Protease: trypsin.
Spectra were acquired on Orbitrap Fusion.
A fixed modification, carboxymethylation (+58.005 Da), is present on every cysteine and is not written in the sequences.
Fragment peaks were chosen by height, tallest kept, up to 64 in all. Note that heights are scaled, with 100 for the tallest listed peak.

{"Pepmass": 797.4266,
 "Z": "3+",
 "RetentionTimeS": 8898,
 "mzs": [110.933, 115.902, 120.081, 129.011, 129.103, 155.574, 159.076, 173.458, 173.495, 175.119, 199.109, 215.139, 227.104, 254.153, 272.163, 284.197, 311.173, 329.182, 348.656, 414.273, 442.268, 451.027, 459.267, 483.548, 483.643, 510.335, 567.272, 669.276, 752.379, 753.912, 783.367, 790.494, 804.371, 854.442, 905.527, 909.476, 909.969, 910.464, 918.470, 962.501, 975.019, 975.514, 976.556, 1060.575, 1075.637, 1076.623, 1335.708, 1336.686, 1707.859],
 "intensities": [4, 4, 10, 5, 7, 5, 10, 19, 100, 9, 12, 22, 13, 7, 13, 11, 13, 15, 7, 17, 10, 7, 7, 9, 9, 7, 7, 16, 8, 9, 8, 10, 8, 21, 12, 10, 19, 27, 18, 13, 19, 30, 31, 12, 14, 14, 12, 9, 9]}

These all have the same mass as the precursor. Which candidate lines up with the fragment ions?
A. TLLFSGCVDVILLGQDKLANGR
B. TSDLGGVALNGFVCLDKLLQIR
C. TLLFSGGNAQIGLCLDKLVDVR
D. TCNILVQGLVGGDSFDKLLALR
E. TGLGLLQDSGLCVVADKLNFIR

The peptide is TGLGLLQDSGLCVVADKLNFIR (E).

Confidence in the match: 0.99
Annotated peaks: 120.081 [immonium F]; 159.076 [b2]; 175.119 [y1]; 254.153 [b3-H2O]; 272.163 [b3]; 284.197 [internal-LGL]; 311.173 [b4-H2O]; 329.182 [b4]; 414.273 [a5]; 442.268 [b5]; 790.494 [y6]; 854.442 [y15(2+)]; 905.527 [y7]; 909.476 [y16-H2O(2+)]; 918.470 [y16(2+)]; 975.019 [y17(2+)]; 975.514 [y17(2+)+i]; 976.556 [y8]; 1075.637 [y9]; 1335.708 [y11]; 1707.859 [y15]